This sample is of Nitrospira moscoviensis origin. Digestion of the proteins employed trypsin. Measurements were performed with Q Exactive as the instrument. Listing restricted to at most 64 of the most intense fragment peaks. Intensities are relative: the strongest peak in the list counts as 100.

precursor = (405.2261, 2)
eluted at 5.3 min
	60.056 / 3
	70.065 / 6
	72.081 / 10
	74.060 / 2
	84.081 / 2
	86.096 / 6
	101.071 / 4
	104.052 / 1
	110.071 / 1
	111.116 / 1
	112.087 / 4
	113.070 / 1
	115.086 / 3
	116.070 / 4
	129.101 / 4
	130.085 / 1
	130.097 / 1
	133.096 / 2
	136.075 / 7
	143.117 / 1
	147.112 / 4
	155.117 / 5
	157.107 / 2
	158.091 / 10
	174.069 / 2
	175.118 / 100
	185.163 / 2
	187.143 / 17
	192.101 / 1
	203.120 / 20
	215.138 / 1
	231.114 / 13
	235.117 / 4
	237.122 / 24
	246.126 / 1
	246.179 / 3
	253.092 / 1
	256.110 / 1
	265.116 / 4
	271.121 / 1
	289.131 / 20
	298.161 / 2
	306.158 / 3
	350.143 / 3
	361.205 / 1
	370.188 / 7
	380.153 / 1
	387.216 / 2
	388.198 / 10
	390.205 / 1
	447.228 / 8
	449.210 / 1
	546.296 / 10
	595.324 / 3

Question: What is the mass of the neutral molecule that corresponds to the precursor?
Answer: By the relation M = (m/z − 1.00728) × 2, M is 808.438 Da.

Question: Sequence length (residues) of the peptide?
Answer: Residues: 7.

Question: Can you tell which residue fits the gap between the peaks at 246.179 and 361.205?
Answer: The peaks are 115.026 apart, matching aspartate (D) with residue mass 115.027.

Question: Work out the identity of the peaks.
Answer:
147.112 y1 +K
246.179 y2 +V
361.205 y3 +D
298.161 y5++ +PH
215.138 b2 +TL
129.101 y1-H2O
130.085 y1-NH3
74.060 a1
187.143 a2
70.065 Imm-P
72.081 Imm-V
84.081 Imm-K-NH3
86.096 Imm-L/I
110.071 Imm-H

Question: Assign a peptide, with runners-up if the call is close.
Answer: TLPHDVK
Match probability: 0.95
Other possibilities: none found

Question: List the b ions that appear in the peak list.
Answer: b2.

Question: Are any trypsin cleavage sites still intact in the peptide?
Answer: Count: 0.

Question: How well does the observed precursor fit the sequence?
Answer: The calculated m/z is 405.2294, so the error is -8.2 ppm.